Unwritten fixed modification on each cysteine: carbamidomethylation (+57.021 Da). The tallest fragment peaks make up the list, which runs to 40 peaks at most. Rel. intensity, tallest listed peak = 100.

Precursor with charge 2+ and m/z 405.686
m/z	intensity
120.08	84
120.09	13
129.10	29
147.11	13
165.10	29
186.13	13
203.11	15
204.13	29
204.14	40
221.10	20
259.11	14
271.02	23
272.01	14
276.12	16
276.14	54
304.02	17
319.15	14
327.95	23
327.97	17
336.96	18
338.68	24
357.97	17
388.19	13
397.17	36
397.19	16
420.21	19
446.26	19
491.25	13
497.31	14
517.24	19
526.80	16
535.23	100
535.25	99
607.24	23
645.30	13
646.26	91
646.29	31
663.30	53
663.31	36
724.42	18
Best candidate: FQDTDGK
Assignment confidence: almost certain
Calculated monoisotopic mass: 809.3555 Da; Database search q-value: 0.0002; Protein match: 6-phosphogluconate dehydrogenase, decarboxylating (PGD, P52209)
Assignments: [(147.11, "y1+"), (204.14, "y2+"), (420.21, "y4+"), (535.23, "y5+"), (663.30, "y6+"), (276.14, "b2+"), (607.24, "b5+"), (129.10, "y1-H2O+"), (186.13, "y2-H2O+"), (517.24, "y5-H2O+"), (645.30, "y6-H2O+"), (646.26, "y6-NH3+"), (259.11, "b2-NH3+"), (397.17, "precursor-NH3++"), (120.08, "immonium F")]

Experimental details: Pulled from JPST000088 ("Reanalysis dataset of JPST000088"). Taxon: Homo sapiens. Raw data were re-searched with three search engines and a combined score under target-decoy FDR control. Runs are repeated analyses of the same fibroblast line, with no experimental groups. Digest: trypsin. Note that the instrument was TripleTOF 5600.